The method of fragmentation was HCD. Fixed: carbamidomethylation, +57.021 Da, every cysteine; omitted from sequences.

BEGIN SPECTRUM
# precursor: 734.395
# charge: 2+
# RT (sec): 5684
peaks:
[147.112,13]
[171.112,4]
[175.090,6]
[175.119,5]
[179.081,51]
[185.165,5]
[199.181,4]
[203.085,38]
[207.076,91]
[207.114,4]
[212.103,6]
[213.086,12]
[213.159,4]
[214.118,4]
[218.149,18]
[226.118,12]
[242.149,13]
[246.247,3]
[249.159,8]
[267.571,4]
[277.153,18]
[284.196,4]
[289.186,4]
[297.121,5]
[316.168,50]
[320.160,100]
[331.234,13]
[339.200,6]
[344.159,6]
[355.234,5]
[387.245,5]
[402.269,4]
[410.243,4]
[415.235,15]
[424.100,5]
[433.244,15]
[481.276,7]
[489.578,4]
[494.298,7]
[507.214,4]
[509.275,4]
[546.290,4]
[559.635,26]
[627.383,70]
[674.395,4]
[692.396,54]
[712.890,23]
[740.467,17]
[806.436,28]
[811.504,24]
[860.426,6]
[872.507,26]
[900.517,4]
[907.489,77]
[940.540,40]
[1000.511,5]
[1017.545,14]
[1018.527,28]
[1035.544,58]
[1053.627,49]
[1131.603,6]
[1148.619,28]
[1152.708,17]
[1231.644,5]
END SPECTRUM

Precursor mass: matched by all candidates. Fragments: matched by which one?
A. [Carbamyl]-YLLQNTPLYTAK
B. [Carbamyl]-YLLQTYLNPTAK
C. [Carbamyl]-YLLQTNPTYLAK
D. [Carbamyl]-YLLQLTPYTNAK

C, i.e. [Carbamyl]-YLLQTNPTYLAK.

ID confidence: 99%
Explained peaks: 147.112 y1 | 218.149 y2 | 331.234 y3 | 494.298 y4 | 692.396 y6 | 806.436 y7 | 907.489 y8 | 1035.544 y9 | 1148.619 y10 | 207.076 b1 | 320.160 b2 | 433.244 b3 | 1018.527 y9-NH3 | 509.275 y9-H2O 2+ | 1131.603 y10-NH3 | 415.235 b3-H2O | 179.081 a1 | 212.103 internal NP | 242.149 internal LQ | 249.159 internal YL-CO | 277.153 internal YL | 355.234 internal LLQ | 546.290 internal PTYLA